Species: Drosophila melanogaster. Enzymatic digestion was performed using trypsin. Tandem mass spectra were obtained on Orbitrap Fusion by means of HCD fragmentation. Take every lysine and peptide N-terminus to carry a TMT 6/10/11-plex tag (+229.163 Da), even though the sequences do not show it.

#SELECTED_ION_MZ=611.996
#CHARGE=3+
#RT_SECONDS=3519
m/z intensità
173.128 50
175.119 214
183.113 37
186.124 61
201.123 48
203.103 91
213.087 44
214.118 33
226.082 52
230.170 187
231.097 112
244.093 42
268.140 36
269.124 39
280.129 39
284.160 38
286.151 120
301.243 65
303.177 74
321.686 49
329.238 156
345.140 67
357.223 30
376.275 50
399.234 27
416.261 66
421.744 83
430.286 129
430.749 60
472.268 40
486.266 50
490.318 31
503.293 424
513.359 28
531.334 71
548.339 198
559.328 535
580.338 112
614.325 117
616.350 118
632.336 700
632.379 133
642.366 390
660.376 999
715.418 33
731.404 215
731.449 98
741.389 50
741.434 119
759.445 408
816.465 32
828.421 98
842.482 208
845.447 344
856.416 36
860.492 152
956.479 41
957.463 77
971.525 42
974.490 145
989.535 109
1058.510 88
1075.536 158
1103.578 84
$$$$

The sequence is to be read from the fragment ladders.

Charge 3+ and m/z 611.996 put the neutral mass of the precursor at 1832.966 Da.

The y series goes from the C-terminus, and its starting value is water plus a proton (19.018):
y1 175.119: +156.101 = R
y2 303.177: +128.058 = Q
y3 416.261: +113.084 = L/I
y4 503.293: +87.032 = S
y5 632.336: +129.043 = E
y6 731.404: +99.068 = V
y7 845.447: +114.043 = N
y8 974.490: +129.043 = E
y9 1075.536: +101.046 = T
From the last y ion to the intact peptide (MH+): 758.44 = residues not identified by this step

Take a proton (1.007) as the start and read the b series from the N-terminus:
b1 329.238: +328.231 = V with the terminal +229.16
b2 430.286: +101.048 = T
b3 559.328: +129.042 = E
b4 660.376: +101.048 = T
b5 759.445: +99.069 = V
b6 860.492: +101.047 = T
b7 989.535: +129.043 = E
b8 1103.578: +114.043 = N

Result: VTETVTENVESLQR, 1832.968 Da (calculated). The ladders do not distinguish L from I.

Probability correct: 99%
Explained peaks:
- 175.119: y1 +R
- 303.177: y2 +Q
- 416.261: y3 +L
- 503.293: y4 +S
- 632.336: y5 +E
- 731.404: y6 +V
- 845.447: y7 +N
- 974.490: y8 +E
- 1075.536: y9 +T
- 329.238: b1 +V
- 430.286: b2 +T
- 559.328: b3 +E
- 660.376: b4 +T
- 759.445: b5 +V
- 860.492: b6 +T
- 989.535: b7 +E
- 1103.578: b8 +N
- 286.151: y2-NH3
- 399.234: y3-NH3
- 486.266: y4-NH3
- 614.325: y5-H2O
- 828.421: y7-NH3
- 956.479: y8-H2O
- 957.463: y8-NH3
- 1058.510: y9-NH3
- 642.366: b4-H2O
- 741.434: b5-H2O
- 842.482: b6-H2O
- 971.525: b7-H2O
- 301.243: a1
- 531.334: a3
- 632.379: a4
- 731.449: a5
- 173.128: int TV-CO
- 183.113: int TV-H2O
- 186.124: int NV-CO
- 201.123: int TV
- 203.103: int TE-CO
- 213.087: int TE-H2O
- 214.118: int NV
- 226.082: int EN-H2O
- 231.097: int TE
- 244.093: int EN
- 345.140: int TEN
- 230.170: whole tag